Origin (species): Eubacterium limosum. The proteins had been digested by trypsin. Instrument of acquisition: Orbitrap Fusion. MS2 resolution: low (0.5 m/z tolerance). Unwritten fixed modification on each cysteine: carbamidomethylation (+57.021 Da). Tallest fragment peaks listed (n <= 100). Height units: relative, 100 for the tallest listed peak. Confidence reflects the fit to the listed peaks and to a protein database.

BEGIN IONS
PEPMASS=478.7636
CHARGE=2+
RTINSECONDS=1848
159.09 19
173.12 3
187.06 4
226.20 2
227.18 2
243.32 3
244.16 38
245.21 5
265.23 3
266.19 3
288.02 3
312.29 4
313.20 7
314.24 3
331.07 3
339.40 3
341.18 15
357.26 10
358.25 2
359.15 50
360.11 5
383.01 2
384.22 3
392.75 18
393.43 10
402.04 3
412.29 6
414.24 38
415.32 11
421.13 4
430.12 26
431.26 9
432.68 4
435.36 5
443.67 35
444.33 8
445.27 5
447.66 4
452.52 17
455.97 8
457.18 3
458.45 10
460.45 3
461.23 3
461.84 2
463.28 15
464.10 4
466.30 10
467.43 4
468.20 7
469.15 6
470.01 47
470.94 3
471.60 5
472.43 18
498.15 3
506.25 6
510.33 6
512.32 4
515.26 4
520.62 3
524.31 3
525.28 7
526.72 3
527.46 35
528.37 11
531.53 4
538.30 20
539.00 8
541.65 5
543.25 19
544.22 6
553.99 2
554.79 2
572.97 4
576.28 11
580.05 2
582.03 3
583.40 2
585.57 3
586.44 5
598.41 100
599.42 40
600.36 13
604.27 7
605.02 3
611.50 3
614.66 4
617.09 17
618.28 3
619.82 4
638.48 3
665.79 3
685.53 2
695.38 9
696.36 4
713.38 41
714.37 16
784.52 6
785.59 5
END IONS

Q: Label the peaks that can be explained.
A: 244.16 -> y2 +PK, 357.26 -> y3 +L, 414.24 -> y4 +G, 527.46 -> y5 +I, 598.41 -> y6 +A, 784.52 -> y7 +W, 392.75 -> y7++, 173.12 -> b2 +DG, 359.15 -> b3 +W, 430.12 -> b4 +A, 543.25 -> b5 +I, 713.38 -> b7 +GL, 226.20 -> y2-H2O, 510.33 -> y5-NH3, 341.18 -> b3-H2O, 525.28 -> b5-H2O, 695.38 -> b7-H2O, 470.01 -> parent-H2O++, 159.09 -> imm W, 358.25 -> y3 13C, 360.11 -> b3 13C, 415.32 -> y4 13C, 431.26 -> b4 13C, 528.37 -> y5 13C, 544.22 -> b5 13C, 599.42 -> y6 13C, 696.36 -> b7-H2O 13C, 714.37 -> b7 13C

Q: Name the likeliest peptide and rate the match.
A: DGWAIGLPK
P(correct): 0.99
Other contenders: none found

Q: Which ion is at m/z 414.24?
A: m/z 414.24 = y4; the last 4 residues (GLPK), charge 1+.

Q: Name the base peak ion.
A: That's y6 at m/z 598.41, in other words the last 6 residues (AIGLPK), charge 1+.

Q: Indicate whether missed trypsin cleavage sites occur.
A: Missed cleavages: none.

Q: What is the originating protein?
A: 2-hydroxyacid dehydrogenase (PTZ04_10520, A0ABT5US62), residues 26 to 34; it is shared, with other genes numbering 1.